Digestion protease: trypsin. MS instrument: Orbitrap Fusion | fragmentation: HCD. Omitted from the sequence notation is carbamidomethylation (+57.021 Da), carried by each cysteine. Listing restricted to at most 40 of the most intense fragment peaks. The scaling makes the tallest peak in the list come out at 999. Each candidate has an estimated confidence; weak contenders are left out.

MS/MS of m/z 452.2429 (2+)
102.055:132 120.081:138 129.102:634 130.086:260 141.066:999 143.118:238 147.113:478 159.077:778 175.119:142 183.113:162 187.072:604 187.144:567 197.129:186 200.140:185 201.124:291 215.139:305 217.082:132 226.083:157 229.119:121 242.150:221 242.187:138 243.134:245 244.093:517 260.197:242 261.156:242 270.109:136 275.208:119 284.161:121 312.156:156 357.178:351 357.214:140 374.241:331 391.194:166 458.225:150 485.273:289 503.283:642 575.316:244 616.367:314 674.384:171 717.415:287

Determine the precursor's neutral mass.
902.471 Da. Working: subtract the proton mass 1.00728 from the m/z, then multiply by 2.

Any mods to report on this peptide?
No, nothing to report.

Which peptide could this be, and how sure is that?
{"ADTLENIK": "near certain"}

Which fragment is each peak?
m/z 147.113: y_1 +K
m/z 260.197: y_2 +I
m/z 374.241: y_3 +N
m/z 503.283: y_4 +E
m/z 616.367: y_5 +L
m/z 717.415: y_6 +T
m/z 187.072: b_2 +AD
m/z 129.102: y_1-H2O
m/z 130.086: y_1-NH3
m/z 242.187: y_2-H2O
m/z 357.214: y_3-NH3
m/z 485.273: y_4-H2O
m/z 270.109: b_3-H2O
m/z 159.077: a_2
m/z 357.178: int. LEN
m/z 458.225: int. TLEN
m/z 102.055: immonium E